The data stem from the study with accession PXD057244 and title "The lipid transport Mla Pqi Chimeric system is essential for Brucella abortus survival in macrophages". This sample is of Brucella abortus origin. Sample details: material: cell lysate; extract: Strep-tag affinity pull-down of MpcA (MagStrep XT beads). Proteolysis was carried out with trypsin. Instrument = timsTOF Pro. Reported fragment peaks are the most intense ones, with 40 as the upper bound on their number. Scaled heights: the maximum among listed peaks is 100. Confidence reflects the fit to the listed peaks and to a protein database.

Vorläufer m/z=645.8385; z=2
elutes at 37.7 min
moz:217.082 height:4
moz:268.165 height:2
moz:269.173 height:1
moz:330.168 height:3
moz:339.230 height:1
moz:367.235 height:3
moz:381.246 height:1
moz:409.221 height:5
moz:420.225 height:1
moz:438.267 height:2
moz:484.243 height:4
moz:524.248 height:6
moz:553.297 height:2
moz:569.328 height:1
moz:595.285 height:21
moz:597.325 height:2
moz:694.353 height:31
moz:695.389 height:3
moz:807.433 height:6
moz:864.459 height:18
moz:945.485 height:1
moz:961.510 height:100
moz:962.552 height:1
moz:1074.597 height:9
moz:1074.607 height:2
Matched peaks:
409.221,y(3)
524.248,y(4)
595.285,y(5)
694.353,y(6)
807.433,y(7)
864.459,y(8)
961.510,y(9)
1074.597,y(10)
217.082,b(2)
330.168,b(3)
484.243,b(5)
597.325,b(6)
569.328,a(6)
268.165,int LPG
367.235,int PGIV
553.297,int PGIVAD
Candidates, best first:
* SELPGIVADYAR | 0.99
Mods: none
Calculated monoisotopic mass: 1289.6616 Da
Share of listed intensity explained: 94%
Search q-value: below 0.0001
Precursor neutral mass: 1289.662 Da